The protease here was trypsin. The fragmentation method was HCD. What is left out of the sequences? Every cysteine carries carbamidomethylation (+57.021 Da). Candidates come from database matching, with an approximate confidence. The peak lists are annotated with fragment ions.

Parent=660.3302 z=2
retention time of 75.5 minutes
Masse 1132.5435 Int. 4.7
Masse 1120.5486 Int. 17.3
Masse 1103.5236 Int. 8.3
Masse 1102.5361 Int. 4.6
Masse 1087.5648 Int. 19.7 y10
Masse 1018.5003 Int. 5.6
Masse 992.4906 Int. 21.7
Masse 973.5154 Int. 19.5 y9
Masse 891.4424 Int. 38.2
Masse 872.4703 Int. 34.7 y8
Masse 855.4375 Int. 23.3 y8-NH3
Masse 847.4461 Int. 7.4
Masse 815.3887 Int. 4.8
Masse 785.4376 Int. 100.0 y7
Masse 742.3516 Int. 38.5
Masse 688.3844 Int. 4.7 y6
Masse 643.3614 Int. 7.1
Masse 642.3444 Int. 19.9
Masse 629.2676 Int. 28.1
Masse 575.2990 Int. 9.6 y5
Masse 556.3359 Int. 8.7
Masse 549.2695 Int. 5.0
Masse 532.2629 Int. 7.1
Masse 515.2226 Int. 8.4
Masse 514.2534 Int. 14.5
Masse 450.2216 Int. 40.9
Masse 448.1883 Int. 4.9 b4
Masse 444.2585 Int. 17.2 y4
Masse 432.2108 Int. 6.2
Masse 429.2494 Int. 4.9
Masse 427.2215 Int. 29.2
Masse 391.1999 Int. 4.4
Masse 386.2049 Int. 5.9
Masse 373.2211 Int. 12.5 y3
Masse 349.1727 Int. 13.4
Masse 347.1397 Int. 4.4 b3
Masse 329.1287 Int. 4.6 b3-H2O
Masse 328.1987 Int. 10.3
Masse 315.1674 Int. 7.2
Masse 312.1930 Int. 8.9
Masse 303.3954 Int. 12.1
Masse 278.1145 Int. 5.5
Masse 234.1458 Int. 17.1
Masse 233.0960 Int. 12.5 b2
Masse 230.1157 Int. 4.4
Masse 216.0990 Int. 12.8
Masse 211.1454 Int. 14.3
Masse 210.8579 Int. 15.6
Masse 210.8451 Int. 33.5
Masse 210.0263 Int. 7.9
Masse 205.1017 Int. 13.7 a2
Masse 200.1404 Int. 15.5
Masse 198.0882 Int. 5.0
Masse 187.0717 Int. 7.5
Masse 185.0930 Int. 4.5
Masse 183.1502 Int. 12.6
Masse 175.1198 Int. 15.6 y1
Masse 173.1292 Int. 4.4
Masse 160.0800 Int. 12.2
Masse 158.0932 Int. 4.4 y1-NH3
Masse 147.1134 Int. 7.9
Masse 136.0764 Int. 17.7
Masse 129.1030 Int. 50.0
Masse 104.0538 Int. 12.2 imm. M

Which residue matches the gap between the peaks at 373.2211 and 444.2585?
The peaks are 71.0374 apart, matching alanine (A) with residue mass 71.0371.

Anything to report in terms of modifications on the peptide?
No, there is none to report.

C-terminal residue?
Residue: arginine (R).

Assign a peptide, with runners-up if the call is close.
MTNTSPLMAPTR (0.99)

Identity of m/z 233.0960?
Assignment for m/z 233.0960: b2, i.e. the first 2 residues (MT), charge 1+.

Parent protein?
FI03684p (CG10512-RA, B5RIN9), residues 285 to 296; number of other genes with the same peptide: 2.

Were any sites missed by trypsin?
Zero missed sites.

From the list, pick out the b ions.
b2, b3 and b4.